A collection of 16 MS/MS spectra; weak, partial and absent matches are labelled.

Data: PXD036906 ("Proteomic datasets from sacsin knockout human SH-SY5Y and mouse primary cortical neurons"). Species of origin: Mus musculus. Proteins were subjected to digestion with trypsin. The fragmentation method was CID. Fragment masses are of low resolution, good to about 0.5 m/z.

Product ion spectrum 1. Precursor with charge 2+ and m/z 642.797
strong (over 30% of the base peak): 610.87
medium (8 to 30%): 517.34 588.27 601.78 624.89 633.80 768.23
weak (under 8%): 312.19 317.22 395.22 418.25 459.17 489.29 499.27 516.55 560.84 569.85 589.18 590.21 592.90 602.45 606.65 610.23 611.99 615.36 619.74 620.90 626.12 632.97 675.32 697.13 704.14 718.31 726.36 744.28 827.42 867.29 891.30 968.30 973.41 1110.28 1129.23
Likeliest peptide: (+229.16)-STVASC(+47.98)M(+15.99)HR, 0.90
Calculated mass: 1283.5801 Da; Share of listed intensity explained: 36%; Backbone bonds with an ion: 6 of 8; Order taken from the database: S1-T2, H8-R9
Annotation: 312.19 [y2+], 418.25 [b2+], 459.17 [y3+], 517.34 [b3+], 588.27 [b4+], 589.18 [b4+ 13C], 610.23 [y4+], 633.80 [precursor-H2O++], 675.32 [b5+], 697.13 [y5+], 768.23 [y6+], 867.29 [y7+], 973.41 [b7+]

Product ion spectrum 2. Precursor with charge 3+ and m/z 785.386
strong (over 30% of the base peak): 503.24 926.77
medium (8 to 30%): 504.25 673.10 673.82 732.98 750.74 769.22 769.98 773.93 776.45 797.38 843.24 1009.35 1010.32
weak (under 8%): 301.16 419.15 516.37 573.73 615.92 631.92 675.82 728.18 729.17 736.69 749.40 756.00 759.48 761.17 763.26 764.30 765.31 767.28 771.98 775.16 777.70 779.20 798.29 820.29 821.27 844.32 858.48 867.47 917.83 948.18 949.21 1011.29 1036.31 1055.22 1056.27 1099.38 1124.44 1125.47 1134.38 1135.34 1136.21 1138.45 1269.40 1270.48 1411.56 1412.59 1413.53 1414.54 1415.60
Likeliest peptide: unidentified

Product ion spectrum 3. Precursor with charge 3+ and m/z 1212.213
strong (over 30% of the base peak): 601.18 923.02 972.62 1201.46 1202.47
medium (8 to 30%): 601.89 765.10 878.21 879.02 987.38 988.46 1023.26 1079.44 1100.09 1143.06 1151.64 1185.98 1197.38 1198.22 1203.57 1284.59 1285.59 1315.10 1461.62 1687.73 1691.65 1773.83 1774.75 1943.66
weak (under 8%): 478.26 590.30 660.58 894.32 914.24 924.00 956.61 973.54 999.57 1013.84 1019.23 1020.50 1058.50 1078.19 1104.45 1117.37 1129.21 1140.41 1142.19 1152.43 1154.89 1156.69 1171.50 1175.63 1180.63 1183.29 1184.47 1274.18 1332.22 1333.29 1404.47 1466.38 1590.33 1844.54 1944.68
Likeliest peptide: (+229.16)-LGIDEDDPTVDDTSAAVTEEMPPLEGDDDTSR, 0.90
Calculated mass: 3633.6202 Da; Share of listed intensity explained: 60%; Backbone bonds with an ion: 14 of 31; Order taken from the database: L1-D7, P8-V10, D11-A15, E20-M21, G26-D28, D29-T30, S31-R32
Annotation: 478.26 [y4+], 601.18 [y11++], 765.10 [y7+], 894.32 [y8+], 923.02 [b16++], 972.62 [b17++], 987.38 [b7+], 1013.84 [b18-H2O++], 1023.26 [b18++], 1104.45 [y10+], 1143.06 [b20-H2O++], 1201.46 [y11+], 1202.47 [y11+ 13C], 1284.59 [b10+], 1315.10 [b23++], 1461.62 [y13+], 1687.73 [b30++], 1691.65 [y15+], 1773.83 [b15+], 1774.75 [b15+ 13C], 1943.66 [b17+], 1944.68 [b17+ 13C]

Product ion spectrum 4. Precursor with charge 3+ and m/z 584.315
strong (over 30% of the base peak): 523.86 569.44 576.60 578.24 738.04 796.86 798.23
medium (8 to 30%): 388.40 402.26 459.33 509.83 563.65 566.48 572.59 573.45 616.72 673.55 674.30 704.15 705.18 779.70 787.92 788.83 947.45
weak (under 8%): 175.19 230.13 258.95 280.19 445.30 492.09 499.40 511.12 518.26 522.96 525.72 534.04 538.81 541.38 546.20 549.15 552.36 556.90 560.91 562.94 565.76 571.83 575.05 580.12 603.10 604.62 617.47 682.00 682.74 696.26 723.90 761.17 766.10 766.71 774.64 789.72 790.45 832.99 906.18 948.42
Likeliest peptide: (+229.16)-K(+229.16)SENEWNQTR picked at isotope +1, 0.99
Calculated mass: 1748.9211 Da; Share of listed intensity explained: 39%; Backbone bonds with an ion: 8 of 9; Order taken from the database: K1-S2
Annotation: 175.19 [y1+], 402.26 [b3++], 459.33 [b4++], 518.26 [y4+], 523.86 [b5++], 538.81 [y8++], 578.24 [precursor-H2O+++], 616.72 [b6++], 673.55 [b7++], 704.15 [y5+], 705.18 [y5+ 13C], 738.04 [b8++], 779.70 [b9-H2O++ or b9-NH3++], 788.83 [b9++], 947.45 [y7+], 948.42 [y7+ 13C]

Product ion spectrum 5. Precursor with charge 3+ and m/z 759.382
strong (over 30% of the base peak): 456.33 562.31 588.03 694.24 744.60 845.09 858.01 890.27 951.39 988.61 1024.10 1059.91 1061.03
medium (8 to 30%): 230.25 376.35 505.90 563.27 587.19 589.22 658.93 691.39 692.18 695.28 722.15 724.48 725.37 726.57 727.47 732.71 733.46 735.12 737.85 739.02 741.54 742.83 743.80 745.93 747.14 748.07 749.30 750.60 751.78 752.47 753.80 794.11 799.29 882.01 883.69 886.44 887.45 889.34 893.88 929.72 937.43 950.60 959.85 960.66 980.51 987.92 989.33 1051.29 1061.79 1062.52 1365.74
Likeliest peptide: (+229.16)-SVGDGETVEFDVVEGEK(+229.16) and a sodium ion in place of a proton (+21.982 Da), position not fixed by the fragments, 0.40; else something unlisted, 0.60
Annotation: 376.35 [y1+], 456.33 [y6++], 562.31 [y3+], 563.27 [y3+ 13C], 587.19 [y8++], 732.71 [b12++], 845.09 [y13++], 858.01 [b14++], 886.44 [b15++], 951.39 [b16++], 980.51 [y16++], 1365.74 [b11+]

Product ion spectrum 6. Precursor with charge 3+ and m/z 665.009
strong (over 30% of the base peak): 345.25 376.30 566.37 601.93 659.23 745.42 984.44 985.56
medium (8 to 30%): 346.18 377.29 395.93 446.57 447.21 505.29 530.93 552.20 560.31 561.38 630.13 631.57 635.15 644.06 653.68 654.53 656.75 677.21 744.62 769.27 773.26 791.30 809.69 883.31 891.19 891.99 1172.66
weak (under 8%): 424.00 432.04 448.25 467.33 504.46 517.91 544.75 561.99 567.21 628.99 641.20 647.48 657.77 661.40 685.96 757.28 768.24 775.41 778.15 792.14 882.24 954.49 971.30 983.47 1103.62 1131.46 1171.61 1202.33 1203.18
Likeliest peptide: (+229.16)-DLDLSSEAAANN(+0.98)GEK(+229.16), 0.95
Calculated mass: 1992.0053 Da; Share of listed intensity explained: 40%; Backbone bonds with an ion: 8 of 14; Order taken from the database: D3-A8, N12-G13
Annotation: 345.25 [b1+], 376.30 [y1+], 467.33 [y7++], 505.29 [y2+], 530.93 [b8++], 566.37 [b9++], 601.93 [b10++], 677.21 [y4+], 744.62 [b13++], 768.24 [y13++], 773.26 [b5+ or y5-H2O+], 791.30 [y5+], 792.14 [y5+ 13C], 809.69 [b14++], 1131.46 [b9+]

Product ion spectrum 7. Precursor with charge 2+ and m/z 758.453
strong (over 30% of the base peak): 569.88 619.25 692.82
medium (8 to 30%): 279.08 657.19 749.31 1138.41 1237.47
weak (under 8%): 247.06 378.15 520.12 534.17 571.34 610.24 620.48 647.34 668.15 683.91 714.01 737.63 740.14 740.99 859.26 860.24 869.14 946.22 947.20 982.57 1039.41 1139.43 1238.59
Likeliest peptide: (+229.16)-NLISPDLGVVFL, 0.99
Calculated mass: 1514.8911 Da; Share of listed intensity explained: 34%; Backbone bonds with an ion: 7 of 11; Order taken from the database: N1-I3, P5-D6, F11-L12
Annotation: 279.08 [y2+], 378.15 [y3+], 534.17 [y5+], 647.34 [y6+], 657.19 [b4+], 749.31 [precursor-H2O++], 859.26 [y8+], 860.24 [y8+ 13C], 869.14 [b6+], 946.22 [y9+], 947.20 [y9+ 13C], 982.57 [b7+], 1039.41 [b8+], 1138.41 [b9+], 1139.43 [b9+ 13C], 1237.47 [b10+], 1238.59 [b10+ 13C]

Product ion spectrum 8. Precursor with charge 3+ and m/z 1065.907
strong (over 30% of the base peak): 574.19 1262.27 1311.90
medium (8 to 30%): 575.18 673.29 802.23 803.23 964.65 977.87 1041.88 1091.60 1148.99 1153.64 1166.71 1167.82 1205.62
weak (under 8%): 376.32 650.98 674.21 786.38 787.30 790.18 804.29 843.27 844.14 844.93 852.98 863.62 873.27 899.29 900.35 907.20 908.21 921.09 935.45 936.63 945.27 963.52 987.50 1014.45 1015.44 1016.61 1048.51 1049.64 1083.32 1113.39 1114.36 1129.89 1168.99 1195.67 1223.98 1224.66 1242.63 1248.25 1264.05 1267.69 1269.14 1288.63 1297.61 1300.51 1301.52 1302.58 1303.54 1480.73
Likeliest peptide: (+229.16)-VN(+0.98)AWTSGHNDQSQWLQVDLLVPTK(+229.16), 0.75; else (+229.16)-VNAWTSGHN(+0.98)DQSQWLQVDLLVPTK(+229.16), 0.10
Annotation (top candidate): 574.19 [y3+], 575.18 [y3+ 13C], 673.29 [y4+], 674.21 [y4+ 13C], 786.38 [y5+], 787.30 [y5+ 13C], 802.23 [b5+], 803.23 [b5+ 13C], 977.87 [b15++], 1014.45 [y7+], 1041.88 [b16++], 1083.32 [b8+], 1091.60 [b17++], 1148.99 [b18++], 1205.62 [b19++], 1224.66 [y9-NH3+], 1248.25 [y20++], 1262.27 [b20++], 1311.90 [b21++]

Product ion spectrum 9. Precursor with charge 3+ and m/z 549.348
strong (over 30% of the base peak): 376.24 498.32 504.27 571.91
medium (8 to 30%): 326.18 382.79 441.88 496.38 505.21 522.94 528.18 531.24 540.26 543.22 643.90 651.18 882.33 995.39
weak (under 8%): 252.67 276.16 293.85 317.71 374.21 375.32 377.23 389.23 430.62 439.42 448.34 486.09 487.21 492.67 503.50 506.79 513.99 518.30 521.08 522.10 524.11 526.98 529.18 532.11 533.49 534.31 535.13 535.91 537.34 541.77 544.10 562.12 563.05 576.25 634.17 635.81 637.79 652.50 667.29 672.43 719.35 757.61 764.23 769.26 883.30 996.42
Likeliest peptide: (+229.16)-TIEPVILFQK(+229.16), 0.99
Calculated mass: 1645.0220 Da; Share of listed intensity explained: 65%; Backbone bonds with an ion: 6 of 9; Order taken from the database: T1-E3, P4-V5
Annotation: 326.18 [y3++], 376.24 [y1+], 377.23 [y1+ 13C], 382.79 [y4++], 441.88 [b6++], 498.32 [b7++], 504.27 [y2+], 505.21 [y2+ 13C], 537.34 [y7++], 543.22 [precursor-H2O+++], 571.91 [b8++], 651.18 [y3+], 764.23 [y4+], 769.26 [b5+], 882.33 [b6+], 883.30 [b6+ 13C], 995.39 [b7+], 996.42 [b7+ 13C]

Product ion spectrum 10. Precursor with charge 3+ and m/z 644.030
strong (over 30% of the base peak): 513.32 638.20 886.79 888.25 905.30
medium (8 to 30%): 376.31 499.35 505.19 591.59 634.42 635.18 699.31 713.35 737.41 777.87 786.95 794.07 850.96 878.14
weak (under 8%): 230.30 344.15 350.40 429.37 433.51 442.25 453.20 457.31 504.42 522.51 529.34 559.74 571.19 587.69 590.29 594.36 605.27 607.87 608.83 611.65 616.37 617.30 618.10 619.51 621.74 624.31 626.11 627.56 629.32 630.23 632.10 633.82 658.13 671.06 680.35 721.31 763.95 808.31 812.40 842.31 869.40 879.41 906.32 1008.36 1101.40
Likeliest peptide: (+229.16)-NLNQLGRPSSEEK(+229.16), 0.99
Calculated mass: 1929.0685 Da; Share of listed intensity explained: 46%; Backbone bonds with an ion: 12 of 12; Order taken from the database: none
Annotation: 344.15 [b1+], 376.31 [y1+], 453.20 [y6++], 457.31 [b2+], 505.19 [y2+], 513.32 [b7++], 559.74 [y8++], 571.19 [b3+], 605.27 [b9++], 617.30 [y3-NH3+], 618.10 [y3-NH3+ 13C], 634.42 [y3+], 638.20 [precursor-H2O+++], 680.35 [y10++], 699.31 [b4+], 713.35 [b11++], 721.31 [y4+], 737.41 [y11++], 777.87 [b12++], 794.07 [y12++], 808.31 [y5+], 812.40 [b5+], 869.40 [b6+], 905.30 [y6+], 906.32 [y6+ 13C]

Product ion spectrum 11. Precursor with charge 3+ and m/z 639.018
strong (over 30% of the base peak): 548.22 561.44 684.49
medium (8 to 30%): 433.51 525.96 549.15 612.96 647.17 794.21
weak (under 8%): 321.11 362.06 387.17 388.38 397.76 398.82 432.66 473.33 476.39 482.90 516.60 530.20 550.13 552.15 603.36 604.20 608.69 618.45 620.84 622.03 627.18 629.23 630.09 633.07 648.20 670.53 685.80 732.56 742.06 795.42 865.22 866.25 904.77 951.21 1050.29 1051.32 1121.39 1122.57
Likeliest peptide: (+229.16)-TVMENFVAFVD(+57.02)K(+229.16), 0.75; else something unlisted, 0.25
Annotation: 397.76 [y4++], 433.51 [y5++], 482.90 [y6++], 525.96 [b7++], 530.20 [y2-H2O+], 548.22 [y2+], 549.15 [y2+ 13C], 561.44 [b8++], 612.96 [y8++], 647.17 [y3+], 648.20 [y3+ 13C], 684.49 [b10++], 794.21 [y4+], 865.22 [y5+], 866.25 [y5+ 13C], 951.21 [b6+], 1050.29 [b7+], 1051.32 [b7+ 13C], 1121.39 [b8+]

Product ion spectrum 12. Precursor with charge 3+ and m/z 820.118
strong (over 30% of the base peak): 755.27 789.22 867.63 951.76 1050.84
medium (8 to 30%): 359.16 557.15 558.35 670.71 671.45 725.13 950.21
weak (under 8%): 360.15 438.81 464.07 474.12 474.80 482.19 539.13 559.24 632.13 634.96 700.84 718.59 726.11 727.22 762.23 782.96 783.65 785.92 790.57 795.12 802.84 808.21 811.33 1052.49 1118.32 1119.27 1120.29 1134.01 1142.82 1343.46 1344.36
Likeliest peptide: (+229.16)-RPPPAQAPAPQPAPQPAPTPSVG, 0.90
Calculated mass: 2457.3331 Da; Share of listed intensity explained: 74%; Backbone bonds with an ion: 7 of 22; Order taken from the database: R1-A7, P8-A9, P10-Q11, P12-A13, P14-Q15, P16-A17, P18-T19, P20-G23
Annotation: 359.16 [y4+], 360.15 [y4+ 13C], 474.12 [b7++], 539.13 [y6-H2O+], 557.15 [y6+], 558.35 [b9++], 670.71 [b11++], 725.13 [y8+], 726.11 [y8+ 13C], 755.27 [b13++], 867.63 [b15++], 950.21 [y10+], 951.76 [b17++], 1050.84 [b19++], 1118.32 [y12+], 1119.27 [y12+ 13C], 1343.46 [y14+], 1344.36 [y14+ 13C]

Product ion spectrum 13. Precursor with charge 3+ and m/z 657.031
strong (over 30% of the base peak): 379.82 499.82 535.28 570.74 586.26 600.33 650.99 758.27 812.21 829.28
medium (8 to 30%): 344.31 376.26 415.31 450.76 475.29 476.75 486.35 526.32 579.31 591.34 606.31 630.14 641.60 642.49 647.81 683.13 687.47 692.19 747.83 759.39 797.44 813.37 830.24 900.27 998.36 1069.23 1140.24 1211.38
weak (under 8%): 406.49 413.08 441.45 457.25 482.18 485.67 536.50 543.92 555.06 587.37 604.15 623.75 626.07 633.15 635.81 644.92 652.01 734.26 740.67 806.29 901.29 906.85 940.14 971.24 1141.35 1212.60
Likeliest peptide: (+229.16)-NLEPEWAAAAT(-18.01)EVK(+229.16), 0.85; else something unlisted, 0.15
Calculated mass: 1968.0722 Da; Share of listed intensity explained: 79%; Backbone bonds with an ion: 10 of 13; Order taken from the database: N1-E3, P4-E5
Annotation: 344.31 [y4++ or b1+], 376.26 [y1+], 379.82 [y5++], 415.31 [y6++], 450.76 [y7++], 475.29 [y2+], 486.35 [y8++], 499.82 [b6++], 526.32 [b7-H2O++], 535.28 [b7++], 570.74 [b8++], 579.31 [y9++], 586.26 [b3+], 587.37 [b3+ 13C], 604.15 [y3+], 606.31 [b9++], 641.60 [b10++], 650.99 [precursor-H2O+++], 683.13 [b4+ or b11++], 687.47 [y4+], 692.19 [y11++], 747.83 [b12++ or y12-H2O++], 758.27 [y5+], 759.39 [y5+ 13C], 797.44 [b13++], 812.21 [b5+], 829.28 [y6+], 830.24 [y6+ 13C], 900.27 [y7+], 901.29 [y7+ 13C], 971.24 [y8+], 998.36 [b6+], 1069.23 [b7+], 1140.24 [b8+], 1141.35 [b8+ 13C], 1211.38 [b9+]

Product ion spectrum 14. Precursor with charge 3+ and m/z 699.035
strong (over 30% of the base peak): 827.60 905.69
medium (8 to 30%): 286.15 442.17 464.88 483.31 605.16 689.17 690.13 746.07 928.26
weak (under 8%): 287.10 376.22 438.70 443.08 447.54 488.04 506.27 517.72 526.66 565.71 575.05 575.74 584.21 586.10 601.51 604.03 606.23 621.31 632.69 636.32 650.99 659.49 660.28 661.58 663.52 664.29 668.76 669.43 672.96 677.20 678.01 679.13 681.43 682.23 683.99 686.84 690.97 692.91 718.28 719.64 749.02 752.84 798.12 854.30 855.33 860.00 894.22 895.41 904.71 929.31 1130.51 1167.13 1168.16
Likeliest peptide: (+229.16)-EATESFASDPILYRPVA, 0.99
Calculated mass: 2094.0836 Da; Share of listed intensity explained: 72%; Backbone bonds with an ion: 8 of 16; Order taken from the database: E1-A7, P15-A17
Annotation: 286.15 [y3+], 442.17 [y4+], 443.08 [y4+ 13C], 464.88 [y8++], 483.31 [b7++], 526.66 [b8++], 584.21 [b9++], 605.16 [y5+], 606.23 [y5+ 13C], 632.69 [b10++], 689.17 [b11++], 692.91 [precursor-H2O+++], 746.07 [b12++], 827.60 [b13++], 905.69 [b14++], 928.26 [y8+], 929.31 [y8+ 13C]

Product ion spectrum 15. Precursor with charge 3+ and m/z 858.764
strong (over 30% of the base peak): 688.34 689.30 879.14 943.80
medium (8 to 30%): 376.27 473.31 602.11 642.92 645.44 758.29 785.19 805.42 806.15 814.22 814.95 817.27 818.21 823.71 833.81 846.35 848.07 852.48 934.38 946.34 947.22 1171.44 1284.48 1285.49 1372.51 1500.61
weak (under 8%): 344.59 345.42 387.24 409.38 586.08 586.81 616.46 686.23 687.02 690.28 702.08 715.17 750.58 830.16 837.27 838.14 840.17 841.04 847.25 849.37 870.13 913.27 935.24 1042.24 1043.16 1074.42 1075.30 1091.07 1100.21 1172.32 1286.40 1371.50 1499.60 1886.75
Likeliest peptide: (+229.16)-DQPSQQEELSQQEEPSQK(+229.16) picked at isotope +1, 0.99
Calculated mass: 2572.2658 Da; Share of listed intensity explained: 69%; Backbone bonds with an ion: 11 of 17; Order taken from the database: D1-Q2, P3-Q5, P15-Q17
Annotation: 344.59 [y4++], 376.27 [y1+], 409.38 [y5++], 473.31 [b2+], 602.11 [y8++], 642.92 [b9++], 645.44 [y9++], 686.23 [b10++], 688.34 [y4+], 689.30 [y4+ 13C], 702.08 [y10++], 750.58 [b11++], 785.19 [b5+], 805.42 [b12-H2O++], 814.22 [b12++], 817.27 [y5+], 818.21 [y5+ 13C], 852.48 [precursor-H2O+++], 879.14 [b13++], 913.27 [b6+], 934.38 [b14-H2O++], 943.80 [b14++], 946.34 [y6+], 947.22 [y6+ 13C], 1074.42 [y7+], 1075.30 [y7+ 13C], 1171.44 [b8+], 1172.32 [b8+ 13C], 1284.48 [b9+], 1285.49 [b9+ 13C], 1371.50 [b10+], 1499.60 [b11+]

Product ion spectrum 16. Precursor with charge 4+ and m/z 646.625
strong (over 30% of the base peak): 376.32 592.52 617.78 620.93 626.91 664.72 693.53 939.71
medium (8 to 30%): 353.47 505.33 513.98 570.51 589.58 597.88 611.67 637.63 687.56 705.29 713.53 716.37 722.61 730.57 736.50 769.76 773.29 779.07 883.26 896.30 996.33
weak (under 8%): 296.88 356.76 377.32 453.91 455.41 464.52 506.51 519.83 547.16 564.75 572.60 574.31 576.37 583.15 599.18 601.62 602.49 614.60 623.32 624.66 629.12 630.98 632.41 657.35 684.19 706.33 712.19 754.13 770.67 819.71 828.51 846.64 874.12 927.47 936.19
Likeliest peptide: (+229.16)-GAQLLSQVLLQC(+57.02)HSLLSEK(+229.16) picked at isotope +1, 0.99
Calculated mass: 2581.4667 Da; Share of listed intensity explained: 45%; Backbone bonds with an ion: 10 of 18; Order taken from the database: G1-L5, S6-Q7, Q11-S14
Annotation: 353.47 [y4++], 376.32 [y1+], 377.32 [y1+ 13C], 505.33 [y2+], 506.51 [y2+ 13C], 570.51 [b9++], 574.31 [y3-H2O+], 592.52 [y3+], 617.78 [b10-H2O++], 626.91 [b10++], 705.29 [y4+], 706.33 [y4+ 13C], 713.53 [y10-H2O++], 722.61 [y10++], 779.07 [y11++], 828.51 [y12++], 883.26 [b14++], 927.47 [b7+], 936.19 [y14++], 939.71 [b15++], 996.33 [b16++]